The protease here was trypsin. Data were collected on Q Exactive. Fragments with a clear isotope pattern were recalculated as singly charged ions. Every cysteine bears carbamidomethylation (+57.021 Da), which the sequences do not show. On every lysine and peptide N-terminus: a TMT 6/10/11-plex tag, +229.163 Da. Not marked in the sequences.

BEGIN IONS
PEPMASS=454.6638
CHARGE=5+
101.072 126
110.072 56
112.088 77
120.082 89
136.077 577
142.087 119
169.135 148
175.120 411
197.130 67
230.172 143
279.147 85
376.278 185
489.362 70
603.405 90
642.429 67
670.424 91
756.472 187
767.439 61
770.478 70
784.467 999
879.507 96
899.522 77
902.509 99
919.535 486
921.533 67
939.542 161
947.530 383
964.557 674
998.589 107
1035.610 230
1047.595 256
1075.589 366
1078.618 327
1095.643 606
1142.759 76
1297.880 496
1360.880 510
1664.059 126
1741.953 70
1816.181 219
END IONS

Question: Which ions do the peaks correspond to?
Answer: 101.072 is Q immonium, 112.088 is R-NH3 immonium, 136.077 is Y immonium, 169.135 is internal VP-CO, 175.120 is y(1), 197.130 is internal VP, 230.172 is whole tag, 642.429 is a(5), 670.424 is b(5), 756.472 is a(6), 767.439 is b(6)-NH3, 770.478 is y(6), 784.467 is b(6), 899.522 is y(7), 919.535 is a(7), 947.530 is b(7), 998.589 is y(8), 1047.595 is a(8), 1075.589 is b(8), 1078.618 is y(9)-NH3, 1095.643 is y(9)

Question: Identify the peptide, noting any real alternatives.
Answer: RVGGANYQVPVEVRPSRR 99%

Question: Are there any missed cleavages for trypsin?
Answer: 2 found, after R1 and R17.

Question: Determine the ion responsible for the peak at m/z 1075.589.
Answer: The ion b(8) gives the peak at m/z 1075.589; it corresponds to the first 8 residues (RVGGANYQ), charge 1+.

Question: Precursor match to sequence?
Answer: +2.6 ppm, based on a calculated m/z of 454.6626.

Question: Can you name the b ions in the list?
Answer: b5, b6, b7 and b8.